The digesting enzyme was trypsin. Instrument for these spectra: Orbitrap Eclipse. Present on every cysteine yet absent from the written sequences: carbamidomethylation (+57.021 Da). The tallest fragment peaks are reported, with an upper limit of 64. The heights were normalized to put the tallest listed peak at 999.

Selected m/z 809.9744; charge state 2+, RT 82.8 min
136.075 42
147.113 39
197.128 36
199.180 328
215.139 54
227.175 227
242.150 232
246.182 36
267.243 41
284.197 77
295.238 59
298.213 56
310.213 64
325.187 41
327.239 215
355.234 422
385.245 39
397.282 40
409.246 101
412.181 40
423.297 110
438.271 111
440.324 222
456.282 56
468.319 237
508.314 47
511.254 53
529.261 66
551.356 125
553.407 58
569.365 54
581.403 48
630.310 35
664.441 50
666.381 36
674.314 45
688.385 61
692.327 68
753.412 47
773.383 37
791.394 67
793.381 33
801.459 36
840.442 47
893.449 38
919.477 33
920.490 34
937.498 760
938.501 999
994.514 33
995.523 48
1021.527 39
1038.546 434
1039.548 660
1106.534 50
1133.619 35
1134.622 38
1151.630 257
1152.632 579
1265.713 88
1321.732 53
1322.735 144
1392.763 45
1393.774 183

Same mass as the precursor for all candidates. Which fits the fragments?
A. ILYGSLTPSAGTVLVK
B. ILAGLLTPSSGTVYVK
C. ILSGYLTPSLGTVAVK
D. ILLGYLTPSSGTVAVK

It's B: ILAGLLTPSSGTVYVK. For the b and y ions, the match counts are 4 for A, 17 for B, 4 for C and 5 for D.

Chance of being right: 99%
Fragment assignments: Imm-Y (136.075), y1 (147.113), internal LT-H2O (197.128), a2 (199.180), internal LT (215.139), b2 (227.175), internal LAG (242.150), y2 (246.182), internal GLL (284.197), b3 (298.213), a4 (327.239), b4 (355.234), internal GLLT (385.245), y3 (409.246), a5 (440.324), b5 (468.319), y4 (508.314), internal PSSGTV (529.261), a6 (553.407), b6 (581.403), b7-H2O (664.441), y6 (666.381), y14-NH3²⁺ (688.385), y7 (753.412), parent-NH3²⁺ (801.459), y8 (840.442), y9 (937.498), y10-NH3 (1021.527), y10 (1038.546), y11-H2O (1133.619), y11-H2O 13C (1134.622), y11 (1151.630), y13 (1321.732), y14 (1392.763)